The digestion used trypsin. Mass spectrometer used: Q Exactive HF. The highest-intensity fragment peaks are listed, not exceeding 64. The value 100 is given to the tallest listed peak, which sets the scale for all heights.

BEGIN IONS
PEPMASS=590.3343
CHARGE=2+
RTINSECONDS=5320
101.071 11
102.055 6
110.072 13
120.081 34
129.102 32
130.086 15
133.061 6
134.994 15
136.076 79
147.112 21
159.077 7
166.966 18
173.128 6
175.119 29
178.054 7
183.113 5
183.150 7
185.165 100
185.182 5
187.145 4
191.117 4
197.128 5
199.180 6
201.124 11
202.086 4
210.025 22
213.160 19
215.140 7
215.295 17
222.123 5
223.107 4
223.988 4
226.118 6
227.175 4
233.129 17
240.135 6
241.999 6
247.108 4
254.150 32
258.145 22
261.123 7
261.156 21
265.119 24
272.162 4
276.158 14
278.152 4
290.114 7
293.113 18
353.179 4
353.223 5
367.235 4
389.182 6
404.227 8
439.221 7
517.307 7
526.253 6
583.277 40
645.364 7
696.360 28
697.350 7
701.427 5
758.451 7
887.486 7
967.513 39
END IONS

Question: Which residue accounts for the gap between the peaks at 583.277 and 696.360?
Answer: The distance between the peaks is 113.083, which fits the residue mass of leucine or isoleucine (L/I), 113.084.

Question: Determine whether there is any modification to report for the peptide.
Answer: None to report.

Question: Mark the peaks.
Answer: 147.112 y1, 276.158 y2, 439.221 y3, 526.253 y4, 583.277 y5, 696.360 y6, 967.513 y9, 213.160 b2, 129.102 y1-H2O, 130.086 y1-NH3, 258.145 y2-H2O, 353.223 b4-H2O, 185.165 a2, 159.077 GT internal, 187.145 TL-CO internal, 197.128 TL-H2O internal, 199.180 LL-CO internal, 215.140 TL internal, 227.175 LL internal, 254.150 IGT-H2O internal, 265.119 YE-CO internal, 272.162 IGT internal, 293.113 YE internal, 102.055 imm. E, 136.076 imm. Y

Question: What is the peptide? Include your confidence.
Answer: VIGTLLGSYEK [0.99]

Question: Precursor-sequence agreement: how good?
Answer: Against the calculated m/z of 590.3346, the error is -0.5 ppm.

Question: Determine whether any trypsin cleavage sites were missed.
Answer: Zero.

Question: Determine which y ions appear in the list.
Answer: y1, y2, y3, y4, y5, y6 and y9.